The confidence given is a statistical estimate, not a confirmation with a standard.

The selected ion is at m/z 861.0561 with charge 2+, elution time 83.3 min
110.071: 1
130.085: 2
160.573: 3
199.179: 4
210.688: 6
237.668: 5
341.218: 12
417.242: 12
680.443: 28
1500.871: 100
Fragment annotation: 417.242 (y4), 341.218 (b3 +LIN), 130.085 (y1-17), 199.179 (a2)
Candidates, best first:
#1 LINLLGVKQLIVGVNK (60%)
Measured neutral mass: 1720.098 Da

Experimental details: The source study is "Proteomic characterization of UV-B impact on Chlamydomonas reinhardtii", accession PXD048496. Organism of origin: Chlamydomonas reinhardtii. Conditions of this sample: material: cells, membrane-enriched pellet; treatment: UV-B; time: 16 h; medium: High Salt Medium. Digestion protease: trypsin. Data were collected on Q Exactive HF.